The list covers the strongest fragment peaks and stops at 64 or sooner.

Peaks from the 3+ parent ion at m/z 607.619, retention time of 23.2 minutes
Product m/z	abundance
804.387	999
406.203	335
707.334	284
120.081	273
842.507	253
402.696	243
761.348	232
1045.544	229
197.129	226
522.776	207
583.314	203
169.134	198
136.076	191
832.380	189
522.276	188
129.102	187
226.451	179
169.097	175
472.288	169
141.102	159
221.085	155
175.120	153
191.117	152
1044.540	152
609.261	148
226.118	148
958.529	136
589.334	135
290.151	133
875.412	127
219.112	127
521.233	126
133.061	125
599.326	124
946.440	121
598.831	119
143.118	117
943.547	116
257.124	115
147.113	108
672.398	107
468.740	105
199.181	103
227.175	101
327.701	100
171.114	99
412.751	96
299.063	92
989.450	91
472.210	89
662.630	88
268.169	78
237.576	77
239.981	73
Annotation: immonium F = 120.081, internal-AP-CO = 141.102, internal-AP = 169.097, internal-PV-CO = 169.134, y1 = 175.120, a2 = 191.117, internal-PV = 197.129, b2 = 219.112, internal-AAN = 257.124, b3 = 290.151, y8^2 = 402.696, y4 = 406.203, y5 = 521.233, y7 = 707.334, b8 = 761.348, y8 = 804.387, b9 = 832.380, y9 = 875.412, b10 = 946.440, y10 = 989.450
Top candidate: FAAAEAEAANAPVSN[Deamidated]GSSR
Probability correct: 0.98
Calculated mass: 1819.8337 Da
Bonds covered: 10 of 18
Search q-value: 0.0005
Neutral mass: 1819.835 Da
Order not shown by the fragments: F1-A2, A4-A8, V13-S14, G16-S18

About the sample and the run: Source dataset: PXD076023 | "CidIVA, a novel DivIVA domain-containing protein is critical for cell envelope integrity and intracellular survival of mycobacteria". Sample conditions: organism: Mycobacterium smegmatis; material: cell lysate immunoprecipitate; treatment: anti-FLAG pull-down; time: 12 h growth. Peptides were generated by digestion with trypsin. Mass spectrometer orbitrap, fragmentation HCD.